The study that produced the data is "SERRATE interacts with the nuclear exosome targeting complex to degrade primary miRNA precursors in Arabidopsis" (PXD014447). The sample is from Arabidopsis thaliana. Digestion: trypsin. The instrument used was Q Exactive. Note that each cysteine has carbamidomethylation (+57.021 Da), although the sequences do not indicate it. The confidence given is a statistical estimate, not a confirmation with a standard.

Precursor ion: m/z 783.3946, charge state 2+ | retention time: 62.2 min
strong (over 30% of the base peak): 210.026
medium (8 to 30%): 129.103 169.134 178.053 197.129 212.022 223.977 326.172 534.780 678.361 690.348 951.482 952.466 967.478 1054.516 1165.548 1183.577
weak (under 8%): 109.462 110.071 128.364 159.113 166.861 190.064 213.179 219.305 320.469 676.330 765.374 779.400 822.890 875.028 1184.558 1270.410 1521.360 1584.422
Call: SVPVESSTTP(+15.99)LYNR (very low, 35%)
Measured neutral mass: 1564.775 Da
Interpreted peaks: 159.11 is a2 | 326.17 is int(PVE) | 678.36 is y5 | 690.35 is y12++ | 779.40 is y6 | 967.48 is y8 | 1054.52 is y9 | 1165.55 is y10-H2O | 1183.58 is y10